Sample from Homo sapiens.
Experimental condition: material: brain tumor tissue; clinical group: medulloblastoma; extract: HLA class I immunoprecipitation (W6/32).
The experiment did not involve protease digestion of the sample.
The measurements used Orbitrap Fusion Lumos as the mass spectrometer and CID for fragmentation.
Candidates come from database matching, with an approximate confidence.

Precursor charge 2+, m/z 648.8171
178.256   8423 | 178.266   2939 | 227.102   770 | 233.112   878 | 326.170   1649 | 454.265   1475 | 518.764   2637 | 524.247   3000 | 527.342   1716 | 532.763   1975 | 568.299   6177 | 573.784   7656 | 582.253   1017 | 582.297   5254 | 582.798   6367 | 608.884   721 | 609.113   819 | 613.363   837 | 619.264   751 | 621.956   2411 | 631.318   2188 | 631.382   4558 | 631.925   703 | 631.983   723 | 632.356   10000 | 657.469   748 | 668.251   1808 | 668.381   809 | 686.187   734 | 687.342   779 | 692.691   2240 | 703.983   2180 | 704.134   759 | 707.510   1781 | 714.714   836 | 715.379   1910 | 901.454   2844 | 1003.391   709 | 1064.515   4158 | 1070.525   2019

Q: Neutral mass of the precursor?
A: Evaluating 2 × (m/z − 1.00728) gives 1295.620 Da.

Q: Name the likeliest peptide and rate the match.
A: PEVKFNWYVD
Match confidence: firm
Competing matches: n/a

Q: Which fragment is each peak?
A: 573.784 [b9-NH3++], 582.798 [b9++ 13C], 582.297 [b9++], 1064.515 [b8], 524.247 [b8-NH3++], 901.454 [b7], 1070.525 [y8], 532.763 [b8++], 715.379 [b6], 326.170 [b3], 454.265 [b4], 582.253 [y4], 233.112 [y2], 227.102 [b2]

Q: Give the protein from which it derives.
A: Immunoglobulin gamma-1 heavy chain (P0DOX5), residues 273 to 282 (not unique: other genes encoding it, 1).

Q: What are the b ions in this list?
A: b2, b3, b4, b6, b7, b8 and b9.

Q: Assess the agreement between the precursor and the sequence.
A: Expected m/z 648.8166; deviation +0.8 ppm.